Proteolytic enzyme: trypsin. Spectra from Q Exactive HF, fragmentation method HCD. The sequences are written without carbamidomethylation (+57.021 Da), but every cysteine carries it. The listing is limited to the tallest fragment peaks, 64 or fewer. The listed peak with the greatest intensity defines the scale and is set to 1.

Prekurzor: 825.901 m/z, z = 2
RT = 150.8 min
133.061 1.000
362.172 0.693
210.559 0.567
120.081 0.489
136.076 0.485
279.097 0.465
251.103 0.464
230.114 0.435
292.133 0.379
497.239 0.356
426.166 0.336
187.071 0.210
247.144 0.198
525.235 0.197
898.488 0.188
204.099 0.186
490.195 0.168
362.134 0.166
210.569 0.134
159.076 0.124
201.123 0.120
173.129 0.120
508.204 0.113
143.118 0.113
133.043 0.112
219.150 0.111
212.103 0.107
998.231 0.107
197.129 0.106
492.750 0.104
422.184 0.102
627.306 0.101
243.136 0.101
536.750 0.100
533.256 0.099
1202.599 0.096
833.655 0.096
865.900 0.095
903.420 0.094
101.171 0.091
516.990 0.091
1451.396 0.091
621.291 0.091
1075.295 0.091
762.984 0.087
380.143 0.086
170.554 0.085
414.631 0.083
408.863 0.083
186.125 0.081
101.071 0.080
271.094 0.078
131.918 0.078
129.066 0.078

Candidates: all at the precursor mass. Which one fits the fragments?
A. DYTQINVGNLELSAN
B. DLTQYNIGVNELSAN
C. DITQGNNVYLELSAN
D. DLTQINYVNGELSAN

(A)
Matches (b and y ions) = 7 for A, 4 for B, 3 for C and 3 for D.

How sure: 99%
Peaks accounted for: Q immonium (101.07); y(1) (133.06); Y immonium (136.08); y(2)-NH3 (187.07); y(2) (204.10); a(2) (251.10); b(2) (279.10); b(3)-H2O (362.13); b(3) (380.14); b(4)-H2O (490.20); b(4) (508.20); y(5) (533.26); b(5) (621.29)